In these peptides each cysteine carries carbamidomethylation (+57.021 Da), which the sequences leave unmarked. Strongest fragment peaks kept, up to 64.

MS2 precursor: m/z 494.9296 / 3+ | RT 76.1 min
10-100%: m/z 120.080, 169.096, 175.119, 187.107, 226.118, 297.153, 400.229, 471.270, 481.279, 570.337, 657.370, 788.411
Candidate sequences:
1) DVPAGALAMSVAPQR (prob. 0.90)
Error: +0.6 ppm
Matched intensity: 90%
Bonds covered: 6 of 14
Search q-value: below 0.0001
Protein match: Bifunctional protein GlmU (glmU, A0AAD3ZY69)
Precursor neutral mass: 1481.767 Da
Fragment annotation:
169.10 → internal PA
175.12 → y1
187.11 → a2
226.12 → internal PQ
400.23 → y3
471.27 → y4
481.28 → internal PAGALA
570.34 → y5
657.37 → y6
788.41 → y7

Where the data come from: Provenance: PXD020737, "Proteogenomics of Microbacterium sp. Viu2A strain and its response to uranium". Taxon: Microbacterium sp. Shotgun proteomics of the bacterium Microbacterium sp. Viu2A exposed to 10 µM uranyl nitrate versus an unexposed control. Cells were sampled 30 min, 4 h and 24 h after exposure, and proteins were identified against a database derived from the strain's complete genome. Recorded for this sample: strain: Viu2A. Proteolytic enzyme: trypsin. Mass spectrometer: Q Exactive HF.